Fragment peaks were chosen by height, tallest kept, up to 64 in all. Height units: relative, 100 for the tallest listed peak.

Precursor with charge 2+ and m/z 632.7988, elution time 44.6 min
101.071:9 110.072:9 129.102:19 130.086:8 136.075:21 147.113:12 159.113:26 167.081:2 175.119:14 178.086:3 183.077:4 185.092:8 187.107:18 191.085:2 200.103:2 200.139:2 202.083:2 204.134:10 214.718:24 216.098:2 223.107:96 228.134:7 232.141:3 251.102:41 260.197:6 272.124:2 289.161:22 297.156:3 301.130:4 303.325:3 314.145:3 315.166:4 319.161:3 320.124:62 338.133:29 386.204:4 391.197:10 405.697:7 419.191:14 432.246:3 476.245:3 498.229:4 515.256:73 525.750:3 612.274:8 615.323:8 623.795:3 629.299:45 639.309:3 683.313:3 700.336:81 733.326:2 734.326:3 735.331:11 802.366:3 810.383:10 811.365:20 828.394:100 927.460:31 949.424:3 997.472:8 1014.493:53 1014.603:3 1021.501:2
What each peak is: 175.119 -> y1, 232.141 -> y2, 289.161 -> y3, 515.256 -> y5, 629.299 -> y6, 700.336 -> y7, 828.394 -> y8, 927.460 -> y9, 1014.493 -> y10, 251.102 -> b2, 338.133 -> b3, 498.229 -> y5-NH3, 612.274 -> y6-NH3, 683.313 -> y7-NH3, 810.383 -> y8-H2O, 811.365 -> y8-NH3, 405.697 -> y8-H2O++, 997.472 -> y10-NH3, 320.124 -> b3-H2O, 419.191 -> b4-H2O, 223.107 -> a2, 623.795 -> prec-H2O++, 159.113 -> internal-SV-CO, 187.107 -> internal-SV, 200.103 -> internal-QA, 200.139 -> internal-VQ-CO, 228.134 -> internal-VQ, 297.156 -> internal-SVQ-H2O, 314.145 -> internal-QAN, 315.166 -> internal-SVQ, 386.204 -> internal-SVQA, 101.071 -> Imm-Q, 136.075 -> Imm-Y
Proposed peptides:
- SYSVQANPEGGR, probability 0.99
Calculated mass: 1263.5844 Da
Mass error: -1.1 ppm
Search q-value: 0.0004
Precursor neutral mass: 1263.583 Da
Order not shown by the fragments: S1-Y2, P8-E9

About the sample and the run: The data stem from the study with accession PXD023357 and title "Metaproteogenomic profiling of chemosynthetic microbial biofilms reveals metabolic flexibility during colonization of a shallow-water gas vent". Proteins extracted in Laemmli buffer with DTT, sonication, 95 °C, then urea; SDS-PAGE in-gel tryptic digest; label-free nanoLC-MS/MS on C18 with Q Exactive HF, data-dependent top-20 HCD; X!Tandem search against metagenomes. Conditions of this sample: organism: microbial mat metagenome (Epsilon- and Gammaproteobacteria); material: filamentous microbial biofilm; setting: shallow-water marine gas vent, about 3 m depth; extract: total protein, Laemmli buffer and urea, in-gel trypsin digest; method: label-free nanoLC-MS/MS, C18, Q Exactive HF, data-dependent acquisition. Protein cleavage by trypsin.